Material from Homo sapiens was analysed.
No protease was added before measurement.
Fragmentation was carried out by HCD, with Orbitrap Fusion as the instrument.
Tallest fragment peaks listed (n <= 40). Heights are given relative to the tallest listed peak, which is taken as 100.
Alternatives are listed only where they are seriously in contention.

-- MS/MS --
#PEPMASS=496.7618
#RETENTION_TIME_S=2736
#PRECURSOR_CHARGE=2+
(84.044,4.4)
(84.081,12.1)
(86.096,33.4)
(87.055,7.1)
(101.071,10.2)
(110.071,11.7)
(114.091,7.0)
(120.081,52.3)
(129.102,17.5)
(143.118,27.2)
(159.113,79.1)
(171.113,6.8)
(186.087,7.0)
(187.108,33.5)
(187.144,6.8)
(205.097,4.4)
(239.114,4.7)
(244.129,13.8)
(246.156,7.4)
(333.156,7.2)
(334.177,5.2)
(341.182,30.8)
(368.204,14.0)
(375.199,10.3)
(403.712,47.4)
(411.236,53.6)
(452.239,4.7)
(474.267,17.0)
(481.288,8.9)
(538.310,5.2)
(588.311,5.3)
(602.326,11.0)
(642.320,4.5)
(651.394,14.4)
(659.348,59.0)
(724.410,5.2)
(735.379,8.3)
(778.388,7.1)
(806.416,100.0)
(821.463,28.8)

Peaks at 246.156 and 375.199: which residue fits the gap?
It works out to 129.043, which fits glutamate (E) (residue mass 129.043).

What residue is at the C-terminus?
A, that is, alanine.

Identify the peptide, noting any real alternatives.
SVFGQVERA (prob. 0.99)

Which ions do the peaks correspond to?
806.416 (y7+); 159.113 (a2+); 659.348 (y6+); 120.081 (imm(F)); 403.712 (y7++); 187.108 (b2+); 474.267 (y4+); 602.326 (y5+); 375.199 (y3+); 101.071 (imm(Q)); 246.156 (y2+); 333.156 (internal FGQ); 186.087 (internal GQ); 334.177 (b3+); 452.239 (b8++); 642.320 (y6-NH3+); 84.044 (imm(E-H2O)); 205.097 (internal FG)

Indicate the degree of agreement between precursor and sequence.
Computed m/z 496.7616, giving +0.4 ppm error.

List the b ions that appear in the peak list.
b2, b3 and b8.

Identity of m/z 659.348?
Ion y6+ is the peak at m/z 659.348: the last 6 residues (GQVERA), charge 1+.

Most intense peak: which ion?
m/z 806.416 = y7+; the last 7 residues (FGQVERA), charge 1+.